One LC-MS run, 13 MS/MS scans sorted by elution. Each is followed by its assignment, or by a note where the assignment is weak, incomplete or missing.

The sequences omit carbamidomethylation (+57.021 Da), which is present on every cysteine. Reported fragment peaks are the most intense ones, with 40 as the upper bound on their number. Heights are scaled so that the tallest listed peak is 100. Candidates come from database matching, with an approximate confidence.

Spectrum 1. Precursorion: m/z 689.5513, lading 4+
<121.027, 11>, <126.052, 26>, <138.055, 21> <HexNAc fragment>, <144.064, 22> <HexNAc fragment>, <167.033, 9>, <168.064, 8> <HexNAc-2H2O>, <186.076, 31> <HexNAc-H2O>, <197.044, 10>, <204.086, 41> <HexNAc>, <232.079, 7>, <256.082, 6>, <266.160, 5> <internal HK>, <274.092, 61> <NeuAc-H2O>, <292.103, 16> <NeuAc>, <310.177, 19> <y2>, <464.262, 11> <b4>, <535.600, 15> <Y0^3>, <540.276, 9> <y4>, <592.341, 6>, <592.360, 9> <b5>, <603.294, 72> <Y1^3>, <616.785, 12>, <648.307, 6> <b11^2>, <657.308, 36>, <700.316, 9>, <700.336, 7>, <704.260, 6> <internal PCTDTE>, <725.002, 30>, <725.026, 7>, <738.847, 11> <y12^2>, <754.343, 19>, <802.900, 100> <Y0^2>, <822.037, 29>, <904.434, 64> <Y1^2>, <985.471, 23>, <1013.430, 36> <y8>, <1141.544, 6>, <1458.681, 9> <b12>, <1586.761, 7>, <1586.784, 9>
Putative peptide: KPTHKPCTDTEYK + O-linked sugar of composition HexNAc2Hex1NeuAc2 (+1150.402 Da) (site open), 0.90

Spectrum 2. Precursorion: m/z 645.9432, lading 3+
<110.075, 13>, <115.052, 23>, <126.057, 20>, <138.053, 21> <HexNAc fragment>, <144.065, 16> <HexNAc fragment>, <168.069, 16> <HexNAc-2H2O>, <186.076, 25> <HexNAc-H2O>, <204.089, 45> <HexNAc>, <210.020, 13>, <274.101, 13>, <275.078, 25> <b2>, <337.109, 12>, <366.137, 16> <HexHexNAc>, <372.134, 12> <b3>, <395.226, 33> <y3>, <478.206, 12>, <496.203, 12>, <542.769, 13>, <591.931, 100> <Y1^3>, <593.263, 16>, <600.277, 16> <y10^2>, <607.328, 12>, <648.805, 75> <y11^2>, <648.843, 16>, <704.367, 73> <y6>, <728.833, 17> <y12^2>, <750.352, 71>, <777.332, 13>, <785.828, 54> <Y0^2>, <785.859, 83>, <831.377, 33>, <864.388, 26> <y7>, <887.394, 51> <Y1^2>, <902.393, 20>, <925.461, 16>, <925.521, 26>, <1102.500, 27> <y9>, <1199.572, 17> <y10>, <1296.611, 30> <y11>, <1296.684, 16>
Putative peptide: NCPPHTCPPDFTK with O-linked sugar of composition HexNAc1Hex1 (+365.132 Da) (unlocalised), 0.90

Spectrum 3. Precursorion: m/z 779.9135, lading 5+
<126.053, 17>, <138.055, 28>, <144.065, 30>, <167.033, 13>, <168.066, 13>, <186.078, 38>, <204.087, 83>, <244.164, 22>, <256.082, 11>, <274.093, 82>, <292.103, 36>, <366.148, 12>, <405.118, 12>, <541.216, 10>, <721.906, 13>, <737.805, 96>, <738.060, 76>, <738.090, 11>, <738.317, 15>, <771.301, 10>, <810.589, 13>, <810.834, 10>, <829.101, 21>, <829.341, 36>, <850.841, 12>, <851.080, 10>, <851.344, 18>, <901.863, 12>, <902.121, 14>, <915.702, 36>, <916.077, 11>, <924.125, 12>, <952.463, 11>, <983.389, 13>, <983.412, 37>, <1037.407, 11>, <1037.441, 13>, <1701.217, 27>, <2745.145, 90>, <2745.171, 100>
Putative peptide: unknown

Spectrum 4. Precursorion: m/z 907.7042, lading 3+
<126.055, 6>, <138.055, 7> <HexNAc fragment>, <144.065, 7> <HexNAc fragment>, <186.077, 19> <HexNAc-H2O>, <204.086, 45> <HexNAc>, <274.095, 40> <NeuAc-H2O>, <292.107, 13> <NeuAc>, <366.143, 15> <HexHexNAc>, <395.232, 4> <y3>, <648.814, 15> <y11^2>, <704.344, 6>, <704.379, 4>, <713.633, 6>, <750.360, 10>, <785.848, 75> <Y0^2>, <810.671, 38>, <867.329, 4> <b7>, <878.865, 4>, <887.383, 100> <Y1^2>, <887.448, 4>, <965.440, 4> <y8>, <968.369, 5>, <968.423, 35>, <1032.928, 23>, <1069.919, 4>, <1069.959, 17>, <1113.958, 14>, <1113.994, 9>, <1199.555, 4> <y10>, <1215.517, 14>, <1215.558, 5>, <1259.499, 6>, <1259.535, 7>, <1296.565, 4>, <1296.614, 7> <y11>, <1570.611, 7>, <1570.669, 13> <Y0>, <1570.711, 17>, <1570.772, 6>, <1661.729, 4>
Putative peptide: NCPPHTCPPDFTK with O-linked sugar of composition HexNAc2Hex1NeuAc2 (+1150.402 Da); the site is not settled, 0.90

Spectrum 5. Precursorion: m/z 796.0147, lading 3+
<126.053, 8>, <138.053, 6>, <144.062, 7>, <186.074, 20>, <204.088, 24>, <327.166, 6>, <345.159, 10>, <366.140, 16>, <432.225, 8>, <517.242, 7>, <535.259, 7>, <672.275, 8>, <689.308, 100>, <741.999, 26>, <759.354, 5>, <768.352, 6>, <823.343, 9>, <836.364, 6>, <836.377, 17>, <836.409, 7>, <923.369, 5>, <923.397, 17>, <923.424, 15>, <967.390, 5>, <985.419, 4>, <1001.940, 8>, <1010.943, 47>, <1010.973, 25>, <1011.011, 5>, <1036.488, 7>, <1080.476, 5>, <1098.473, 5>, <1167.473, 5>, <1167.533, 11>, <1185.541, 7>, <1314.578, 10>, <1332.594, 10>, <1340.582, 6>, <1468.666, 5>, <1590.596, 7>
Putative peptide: no peptide assigned

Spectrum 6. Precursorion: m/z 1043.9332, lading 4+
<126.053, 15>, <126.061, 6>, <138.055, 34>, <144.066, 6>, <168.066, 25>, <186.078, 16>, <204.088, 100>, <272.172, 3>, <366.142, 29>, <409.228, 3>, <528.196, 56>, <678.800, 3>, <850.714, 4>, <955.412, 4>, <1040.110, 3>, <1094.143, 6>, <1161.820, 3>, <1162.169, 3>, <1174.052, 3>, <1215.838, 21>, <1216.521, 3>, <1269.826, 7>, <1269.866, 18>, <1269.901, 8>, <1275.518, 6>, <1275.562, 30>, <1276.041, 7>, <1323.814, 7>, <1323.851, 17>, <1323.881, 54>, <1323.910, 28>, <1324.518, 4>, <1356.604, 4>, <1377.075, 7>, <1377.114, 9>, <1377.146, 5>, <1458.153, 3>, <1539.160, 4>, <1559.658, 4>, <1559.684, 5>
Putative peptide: no reliable match

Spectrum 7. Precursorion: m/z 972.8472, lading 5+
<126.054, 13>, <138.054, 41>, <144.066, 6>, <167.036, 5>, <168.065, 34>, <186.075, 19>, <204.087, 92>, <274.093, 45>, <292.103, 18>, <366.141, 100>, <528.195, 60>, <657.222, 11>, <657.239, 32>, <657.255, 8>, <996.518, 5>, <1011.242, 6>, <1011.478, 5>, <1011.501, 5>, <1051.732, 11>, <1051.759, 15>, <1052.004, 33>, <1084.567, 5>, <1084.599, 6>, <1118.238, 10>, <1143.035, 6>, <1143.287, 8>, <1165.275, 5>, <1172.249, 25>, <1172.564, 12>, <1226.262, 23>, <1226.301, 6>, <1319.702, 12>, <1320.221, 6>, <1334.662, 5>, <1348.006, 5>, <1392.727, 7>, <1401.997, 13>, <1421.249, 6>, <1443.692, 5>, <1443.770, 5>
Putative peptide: no confident match

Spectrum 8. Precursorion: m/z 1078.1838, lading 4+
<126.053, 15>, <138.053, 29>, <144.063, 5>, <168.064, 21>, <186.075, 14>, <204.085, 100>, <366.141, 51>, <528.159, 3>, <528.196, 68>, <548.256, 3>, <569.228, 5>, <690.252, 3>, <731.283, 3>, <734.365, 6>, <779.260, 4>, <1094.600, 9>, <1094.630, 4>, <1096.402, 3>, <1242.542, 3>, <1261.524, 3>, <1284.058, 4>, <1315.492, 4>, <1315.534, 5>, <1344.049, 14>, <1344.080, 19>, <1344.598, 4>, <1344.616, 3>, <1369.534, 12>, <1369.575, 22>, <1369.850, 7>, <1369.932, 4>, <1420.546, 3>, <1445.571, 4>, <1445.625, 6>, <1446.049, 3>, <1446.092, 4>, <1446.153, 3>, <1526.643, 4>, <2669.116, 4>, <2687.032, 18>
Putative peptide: not identified

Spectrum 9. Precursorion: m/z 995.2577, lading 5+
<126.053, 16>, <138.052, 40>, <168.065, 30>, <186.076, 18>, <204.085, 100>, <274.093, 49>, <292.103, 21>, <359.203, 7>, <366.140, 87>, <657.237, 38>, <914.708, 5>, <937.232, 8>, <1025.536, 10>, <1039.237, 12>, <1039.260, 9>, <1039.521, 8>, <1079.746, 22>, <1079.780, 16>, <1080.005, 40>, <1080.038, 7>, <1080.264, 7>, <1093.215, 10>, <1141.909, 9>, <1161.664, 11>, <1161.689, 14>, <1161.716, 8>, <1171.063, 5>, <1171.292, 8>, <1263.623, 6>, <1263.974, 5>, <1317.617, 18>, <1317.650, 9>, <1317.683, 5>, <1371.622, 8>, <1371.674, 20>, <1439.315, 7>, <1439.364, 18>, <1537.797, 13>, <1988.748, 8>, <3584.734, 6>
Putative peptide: unidentified

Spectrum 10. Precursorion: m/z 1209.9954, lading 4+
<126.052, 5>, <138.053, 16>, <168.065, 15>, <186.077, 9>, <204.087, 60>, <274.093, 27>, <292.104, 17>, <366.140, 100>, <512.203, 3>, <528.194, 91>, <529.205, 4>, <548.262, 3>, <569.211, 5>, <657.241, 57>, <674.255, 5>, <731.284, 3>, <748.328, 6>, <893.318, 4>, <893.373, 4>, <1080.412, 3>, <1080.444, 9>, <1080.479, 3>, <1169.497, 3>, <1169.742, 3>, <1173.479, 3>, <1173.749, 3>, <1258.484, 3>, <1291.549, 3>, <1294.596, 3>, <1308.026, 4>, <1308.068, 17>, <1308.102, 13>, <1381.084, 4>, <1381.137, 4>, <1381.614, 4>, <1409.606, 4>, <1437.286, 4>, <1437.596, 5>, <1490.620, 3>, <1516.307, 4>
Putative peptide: unknown

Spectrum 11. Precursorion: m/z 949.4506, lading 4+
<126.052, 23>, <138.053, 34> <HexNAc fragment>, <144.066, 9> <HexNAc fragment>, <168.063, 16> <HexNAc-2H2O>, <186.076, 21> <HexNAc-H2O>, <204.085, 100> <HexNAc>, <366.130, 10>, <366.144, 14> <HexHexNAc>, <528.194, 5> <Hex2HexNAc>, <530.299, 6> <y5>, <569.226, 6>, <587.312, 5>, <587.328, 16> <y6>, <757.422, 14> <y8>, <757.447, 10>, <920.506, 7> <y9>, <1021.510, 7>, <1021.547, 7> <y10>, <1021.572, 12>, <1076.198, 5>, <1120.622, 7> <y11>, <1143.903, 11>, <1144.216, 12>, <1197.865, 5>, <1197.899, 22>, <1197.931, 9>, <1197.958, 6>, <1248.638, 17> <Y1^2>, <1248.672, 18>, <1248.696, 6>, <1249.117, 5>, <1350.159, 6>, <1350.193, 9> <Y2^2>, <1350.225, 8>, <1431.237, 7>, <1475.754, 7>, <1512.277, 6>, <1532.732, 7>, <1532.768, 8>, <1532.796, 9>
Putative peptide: IKPDGSNFTNVVTYGIGANGIR carrying about 1502 Da of N-glycan of unsettled composition, 0.90

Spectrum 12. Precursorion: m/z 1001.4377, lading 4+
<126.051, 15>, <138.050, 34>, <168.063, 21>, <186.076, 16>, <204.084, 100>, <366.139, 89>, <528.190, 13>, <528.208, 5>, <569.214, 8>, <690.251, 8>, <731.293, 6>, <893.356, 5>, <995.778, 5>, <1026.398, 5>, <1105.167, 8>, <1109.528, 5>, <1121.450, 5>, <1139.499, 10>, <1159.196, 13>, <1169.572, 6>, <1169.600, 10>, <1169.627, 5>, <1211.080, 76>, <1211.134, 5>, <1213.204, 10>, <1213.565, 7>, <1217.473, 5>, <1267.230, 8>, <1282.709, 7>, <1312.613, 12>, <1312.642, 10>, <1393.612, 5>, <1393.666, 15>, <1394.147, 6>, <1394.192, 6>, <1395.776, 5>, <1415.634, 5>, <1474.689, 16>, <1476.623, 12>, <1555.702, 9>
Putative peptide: unassigned

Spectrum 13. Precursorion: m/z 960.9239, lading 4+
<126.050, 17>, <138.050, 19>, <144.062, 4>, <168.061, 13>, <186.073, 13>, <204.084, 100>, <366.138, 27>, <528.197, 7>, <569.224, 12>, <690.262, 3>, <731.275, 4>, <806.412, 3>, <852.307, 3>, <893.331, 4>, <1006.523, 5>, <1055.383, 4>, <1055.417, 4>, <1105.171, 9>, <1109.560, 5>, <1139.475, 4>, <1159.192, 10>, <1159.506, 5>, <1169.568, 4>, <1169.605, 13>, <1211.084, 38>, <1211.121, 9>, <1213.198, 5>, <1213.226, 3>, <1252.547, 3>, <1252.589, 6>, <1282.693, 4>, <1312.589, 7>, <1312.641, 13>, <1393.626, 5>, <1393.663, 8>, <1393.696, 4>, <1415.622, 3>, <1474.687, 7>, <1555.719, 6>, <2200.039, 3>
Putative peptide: unknown

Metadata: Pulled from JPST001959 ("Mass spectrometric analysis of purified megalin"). The biological material was derived from Rattus rattus. Sample details: extract: purified megalin with co-purified proteins. Protein cleavage by trypsin. Data were collected on TripleTOF 5600.